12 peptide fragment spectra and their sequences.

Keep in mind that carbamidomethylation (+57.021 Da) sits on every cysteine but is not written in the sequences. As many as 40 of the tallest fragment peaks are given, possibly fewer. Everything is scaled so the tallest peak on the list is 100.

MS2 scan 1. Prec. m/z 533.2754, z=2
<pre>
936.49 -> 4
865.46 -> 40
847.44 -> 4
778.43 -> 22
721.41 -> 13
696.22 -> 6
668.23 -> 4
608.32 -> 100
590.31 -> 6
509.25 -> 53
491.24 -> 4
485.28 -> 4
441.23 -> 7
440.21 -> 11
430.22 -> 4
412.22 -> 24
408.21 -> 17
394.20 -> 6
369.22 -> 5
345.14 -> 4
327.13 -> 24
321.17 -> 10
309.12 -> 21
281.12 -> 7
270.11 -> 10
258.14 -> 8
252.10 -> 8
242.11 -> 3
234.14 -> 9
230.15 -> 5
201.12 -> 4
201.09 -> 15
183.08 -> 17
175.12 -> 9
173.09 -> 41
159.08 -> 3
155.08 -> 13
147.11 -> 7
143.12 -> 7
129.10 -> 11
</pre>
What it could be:
  EASGIVTSSSK (99%)
Neutral mass: 1064.536 Da
Order not fixed by the main ion series: none
Identified fragments:
y1+ 147.11
y2+ 234.14
y3+ 321.17
y4+ 408.21
y5+ 509.25
y6+ 608.32
y7+ 721.41
y8+ 778.43
y9+ 865.46
y10+ 936.49
b2+ 201.09
b4+ 345.14
y1-H2O+ 129.10
y5-H2O+ 491.24
y6-H2O+ 590.31
b2-H2O+ 183.08
b3-H2O+ 270.11
b4-H2O+ 327.13
b5-H2O+ 440.21
a2+ 173.09
int AS 159.08
int VT 201.12
int SGI 258.14

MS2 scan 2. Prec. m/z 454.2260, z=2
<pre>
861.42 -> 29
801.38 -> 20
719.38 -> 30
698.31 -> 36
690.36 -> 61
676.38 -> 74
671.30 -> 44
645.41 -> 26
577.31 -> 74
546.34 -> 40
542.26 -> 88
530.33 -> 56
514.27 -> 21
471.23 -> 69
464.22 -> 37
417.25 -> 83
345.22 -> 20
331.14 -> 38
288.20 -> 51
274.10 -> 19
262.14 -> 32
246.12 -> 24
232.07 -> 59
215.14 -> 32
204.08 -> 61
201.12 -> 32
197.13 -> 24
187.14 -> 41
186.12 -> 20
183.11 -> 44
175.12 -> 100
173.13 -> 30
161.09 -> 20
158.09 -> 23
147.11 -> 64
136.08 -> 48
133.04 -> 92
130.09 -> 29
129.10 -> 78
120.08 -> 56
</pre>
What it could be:
  CAVIMGTR (98%)
Neutral mass: 906.437 Da
Order not fixed by the main ion series: C1-A2, M5-T7
Identified fragments:
y1+ 175.12
y4+ 464.22
y5+ 577.31
y6+ 676.38
b2+ 232.07
b3+ 331.14
y1-NH3+ 158.09
a1+ 133.04
a2+ 204.08

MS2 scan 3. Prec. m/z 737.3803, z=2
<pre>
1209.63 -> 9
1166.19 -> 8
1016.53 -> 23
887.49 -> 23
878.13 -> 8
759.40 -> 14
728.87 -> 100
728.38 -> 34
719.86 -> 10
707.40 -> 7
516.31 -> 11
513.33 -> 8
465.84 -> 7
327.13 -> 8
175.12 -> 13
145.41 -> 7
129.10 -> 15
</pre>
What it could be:
  QSELEKQDEIVR (90%)
Neutral mass: 1472.746 Da
Order not fixed by the main ion series: Q1-L4, Q7-D8, E9-V11
Identified fragments:
y1+ 175.12
y4+ 516.31
y6+ 759.40
y7+ 887.49
y8+ 1016.53
b3-H2O+ 327.13
prec-H2O++ 728.38
prec-NH3++ 728.87

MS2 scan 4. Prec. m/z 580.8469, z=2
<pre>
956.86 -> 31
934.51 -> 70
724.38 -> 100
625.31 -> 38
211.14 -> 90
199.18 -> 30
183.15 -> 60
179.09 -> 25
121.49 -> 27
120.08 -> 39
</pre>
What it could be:
  LLPIVVYGMR (90%)
Neutral mass: 1159.679 Da
Order not fixed by the main ion series: P3-I4, V6-R10
Identified fragments:
y5+ 625.31
y6+ 724.38
y8+ 934.51
a2+ 199.18
int LP-CO 183.15
int LP 211.14

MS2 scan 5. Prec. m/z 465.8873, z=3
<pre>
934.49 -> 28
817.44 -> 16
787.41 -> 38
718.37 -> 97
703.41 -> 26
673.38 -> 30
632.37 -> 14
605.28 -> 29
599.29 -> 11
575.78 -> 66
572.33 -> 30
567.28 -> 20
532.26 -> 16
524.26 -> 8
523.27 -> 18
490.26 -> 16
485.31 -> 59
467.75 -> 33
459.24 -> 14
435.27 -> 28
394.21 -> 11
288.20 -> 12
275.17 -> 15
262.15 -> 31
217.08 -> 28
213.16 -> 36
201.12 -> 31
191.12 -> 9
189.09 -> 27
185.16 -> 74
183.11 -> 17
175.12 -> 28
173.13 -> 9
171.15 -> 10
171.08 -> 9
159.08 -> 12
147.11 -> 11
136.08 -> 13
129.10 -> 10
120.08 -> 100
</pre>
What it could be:
  GGMSEFNTHFIR (99%)
Neutral mass: 1394.640 Da
Order not fixed by the main ion series: G1-M3
Identified fragments:
y1+ 175.12
y2+ 288.20
y3+ 435.27
y4+ 572.33
y5+ 673.38
y6+ 787.41
y6++ 394.21
y7+ 934.49
y7++ 467.75
y8++ 532.26
y9++ 575.78
y7-NH3++ 459.24
y8-H2O++ 523.27
int SE-CO 189.09
int SE 217.08
Imm-F 120.08

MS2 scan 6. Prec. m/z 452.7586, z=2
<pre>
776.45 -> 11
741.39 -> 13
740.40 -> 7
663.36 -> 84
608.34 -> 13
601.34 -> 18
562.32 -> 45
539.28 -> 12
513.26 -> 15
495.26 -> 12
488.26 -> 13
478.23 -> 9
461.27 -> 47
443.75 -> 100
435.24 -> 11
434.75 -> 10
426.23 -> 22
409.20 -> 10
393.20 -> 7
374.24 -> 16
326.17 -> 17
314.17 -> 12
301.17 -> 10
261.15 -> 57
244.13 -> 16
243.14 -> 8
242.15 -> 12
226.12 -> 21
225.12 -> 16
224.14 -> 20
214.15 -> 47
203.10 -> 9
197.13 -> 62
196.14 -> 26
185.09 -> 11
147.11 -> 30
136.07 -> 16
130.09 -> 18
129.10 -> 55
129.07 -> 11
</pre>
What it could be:
  QLTTSINK (99%)
Neutral mass: 903.503 Da
Order not fixed by the main ion series: none
Identified fragments:
y1+ 147.11
y2+ 261.15
y3+ 374.24
y4+ 461.27
y5+ 562.32
y6+ 663.36
y7+ 776.45
b2+ 242.15
y1-H2O+ 129.10
y1-NH3+ 130.09
y2-H2O+ 243.14
y2-NH3+ 244.13
b2-H2O+ 224.14
b2-NH3+ 225.12
b3-NH3+ 326.17
b4-H2O+ 426.23
b5-H2O+ 513.26
b7-H2O+ 740.40
a2+ 214.15
prec-H2O++ 443.75
int TT-H2O 185.09
int TT 203.10

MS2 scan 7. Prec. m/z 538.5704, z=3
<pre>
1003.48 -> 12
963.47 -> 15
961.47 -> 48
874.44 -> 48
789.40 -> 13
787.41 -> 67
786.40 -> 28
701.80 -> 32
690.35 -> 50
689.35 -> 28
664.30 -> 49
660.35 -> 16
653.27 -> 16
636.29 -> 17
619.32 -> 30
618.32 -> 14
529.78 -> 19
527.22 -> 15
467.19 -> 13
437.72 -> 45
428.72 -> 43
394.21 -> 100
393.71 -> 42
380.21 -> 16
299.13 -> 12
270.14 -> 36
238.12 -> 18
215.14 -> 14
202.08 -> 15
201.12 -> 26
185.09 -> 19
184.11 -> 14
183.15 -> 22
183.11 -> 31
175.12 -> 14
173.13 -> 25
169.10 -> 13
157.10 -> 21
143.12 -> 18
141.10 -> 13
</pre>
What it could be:
  NPPSAVDCHGCPFR (90%)
Neutral mass: 1612.689 Da
Order not fixed by the main ion series: N1-P2, S4-D7, C8-H9, G10-F13
Identified fragments:
y1+ 175.12
y5+ 636.29
y7++ 467.19
y11++ 653.27
y12++ 701.80
a2+ 184.11

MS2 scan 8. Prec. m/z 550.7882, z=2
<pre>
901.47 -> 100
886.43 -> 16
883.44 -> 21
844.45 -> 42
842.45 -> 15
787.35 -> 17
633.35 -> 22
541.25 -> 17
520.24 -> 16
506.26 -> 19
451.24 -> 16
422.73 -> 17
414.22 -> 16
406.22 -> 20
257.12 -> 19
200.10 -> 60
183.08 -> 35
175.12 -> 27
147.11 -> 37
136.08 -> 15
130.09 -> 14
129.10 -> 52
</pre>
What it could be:
  AQGPNGGLTASK (90%)
Neutral mass: 1099.562 Da
Order not fixed by the main ion series: A1-Q2, P4-N5, G6-L8, T9-S11
Identified fragments:
y1+ 147.11
y4+ 406.22
y7+ 633.35
y9+ 844.45
y9++ 422.73
y10+ 901.47
y10++ 451.24
b2+ 200.10
b3+ 257.12
y1-H2O+ 129.10
y1-NH3+ 130.09
y9-NH3++ 414.22
y11-H2O++ 506.26
b2-NH3+ 183.08

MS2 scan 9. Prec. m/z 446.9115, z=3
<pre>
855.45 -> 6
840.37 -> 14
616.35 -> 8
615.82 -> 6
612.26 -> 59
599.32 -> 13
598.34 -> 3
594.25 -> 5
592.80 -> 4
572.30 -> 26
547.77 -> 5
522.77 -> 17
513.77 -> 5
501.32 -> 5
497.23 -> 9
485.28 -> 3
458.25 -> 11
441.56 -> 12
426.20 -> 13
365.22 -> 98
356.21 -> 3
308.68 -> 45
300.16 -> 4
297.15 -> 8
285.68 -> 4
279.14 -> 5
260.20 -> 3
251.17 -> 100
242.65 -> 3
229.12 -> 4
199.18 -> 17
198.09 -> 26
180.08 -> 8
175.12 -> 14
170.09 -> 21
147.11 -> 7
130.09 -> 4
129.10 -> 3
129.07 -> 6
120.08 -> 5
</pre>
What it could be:
  IIEQGNGHMVLK (90%)
Neutral mass: 1337.713 Da
Order not fixed by the main ion series: I1-E3, G5-V10
Identified fragments:
y1+ 147.11
y2+ 260.20
y8+ 855.45
b3+ 356.21
y1-H2O+ 129.10
y1-NH3+ 130.09
y10-H2O++ 547.77
a2+ 199.18

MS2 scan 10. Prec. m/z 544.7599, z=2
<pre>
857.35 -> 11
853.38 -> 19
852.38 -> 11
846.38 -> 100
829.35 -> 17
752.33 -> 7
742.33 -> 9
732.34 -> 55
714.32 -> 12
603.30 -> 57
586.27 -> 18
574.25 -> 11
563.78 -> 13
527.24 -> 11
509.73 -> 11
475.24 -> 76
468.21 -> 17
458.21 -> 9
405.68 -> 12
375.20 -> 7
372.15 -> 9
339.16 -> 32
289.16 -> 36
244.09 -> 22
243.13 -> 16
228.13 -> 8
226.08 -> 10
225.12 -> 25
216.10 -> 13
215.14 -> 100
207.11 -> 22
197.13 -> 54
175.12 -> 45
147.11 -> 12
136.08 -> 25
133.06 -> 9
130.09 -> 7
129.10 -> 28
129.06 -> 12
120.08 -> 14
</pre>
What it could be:
  ELNEQWNR (99%)
Neutral mass: 1087.505 Da
Order not fixed by the main ion series: E1-L2
Identified fragments:
y1+ 175.12
y2+ 289.16
y3+ 475.24
y4+ 603.30
y5+ 732.34
y6+ 846.38
b2+ 243.13
y4-NH3+ 586.27
y5-H2O+ 714.32
y6-NH3+ 829.35
b2-H2O+ 225.12
b3-H2O+ 339.16
b4-H2O+ 468.21
a2+ 215.14
int NE-CO 216.10
int NE-H2O 226.08
int LN 228.13
int NE 244.09
int NEQ 372.15

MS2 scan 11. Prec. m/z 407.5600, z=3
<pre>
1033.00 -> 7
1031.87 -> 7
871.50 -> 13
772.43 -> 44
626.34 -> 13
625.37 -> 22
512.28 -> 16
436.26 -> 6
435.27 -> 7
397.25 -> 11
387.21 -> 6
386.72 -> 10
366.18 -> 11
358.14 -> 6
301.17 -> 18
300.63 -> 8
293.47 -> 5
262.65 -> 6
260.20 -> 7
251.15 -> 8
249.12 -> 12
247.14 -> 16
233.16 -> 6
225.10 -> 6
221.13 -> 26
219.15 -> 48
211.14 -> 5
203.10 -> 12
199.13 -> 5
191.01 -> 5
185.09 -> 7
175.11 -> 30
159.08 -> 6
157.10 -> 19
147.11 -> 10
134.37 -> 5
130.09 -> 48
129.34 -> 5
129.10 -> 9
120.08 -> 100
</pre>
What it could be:
  TTFVFLDHLK (99%)
Neutral mass: 1219.658 Da
Order not fixed by the main ion series: none
Identified fragments:
y1+ 147.11
y2+ 260.20
y3+ 397.25
y3++ 199.13
y4+ 512.28
y5+ 625.37
y6+ 772.43
y6++ 386.72
y7+ 871.50
y7++ 436.26
b2+ 203.10
y1-H2O+ 129.10
y1-NH3+ 130.09
b2-H2O+ 185.09
a2+ 175.11
int FV-CO 219.15
int TF-CO 221.13
int FV 247.14
int TF 249.12
int HL 251.15
int LDH 366.18
Imm-F 120.08

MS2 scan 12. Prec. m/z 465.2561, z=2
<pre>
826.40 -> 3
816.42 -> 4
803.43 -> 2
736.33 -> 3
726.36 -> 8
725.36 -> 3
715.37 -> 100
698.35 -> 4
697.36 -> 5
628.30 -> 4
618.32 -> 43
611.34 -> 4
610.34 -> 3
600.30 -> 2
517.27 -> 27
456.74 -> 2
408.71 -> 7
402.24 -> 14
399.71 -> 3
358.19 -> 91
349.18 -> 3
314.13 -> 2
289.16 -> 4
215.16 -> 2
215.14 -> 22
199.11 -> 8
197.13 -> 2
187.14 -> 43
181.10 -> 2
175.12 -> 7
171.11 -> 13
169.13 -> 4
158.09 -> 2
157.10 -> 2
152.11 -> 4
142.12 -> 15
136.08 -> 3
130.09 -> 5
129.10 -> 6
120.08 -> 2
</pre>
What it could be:
  ITPTDINR (99%)
Neutral mass: 928.498 Da
Order not fixed by the main ion series: N7-R8
Identified fragments:
y2+ 289.16
y3+ 402.24
y4+ 517.27
y5+ 618.32
y6+ 715.37
y6++ 358.19
y7+ 816.42
y7++ 408.71
b2+ 215.14
y1-NH3+ 158.09
y5-H2O+ 600.30
y6-H2O+ 697.36
y6-NH3+ 698.35
y6-H2O++ 349.18
y7-H2O++ 399.71
b2-H2O+ 197.13
a2+ 187.14
prec-NH3++ 456.74
int TP-CO 171.11
int TP-H2O 181.10
int TP 199.11
int PTD 314.13

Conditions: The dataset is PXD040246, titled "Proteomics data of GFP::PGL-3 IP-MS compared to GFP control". Species of origin: Caenorhabditis elegans. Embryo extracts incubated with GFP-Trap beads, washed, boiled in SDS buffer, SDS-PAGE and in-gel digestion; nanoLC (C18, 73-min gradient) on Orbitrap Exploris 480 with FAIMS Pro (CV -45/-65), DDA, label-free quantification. Sample conditions: material: embryos; treatment: heat stress (26 °C); extract: GFP-Trap immunoprecipitation. The proteins were cleaved with trypsin. Mass spectrometer: Orbitrap Exploris 480. Fragmentation method: HCD.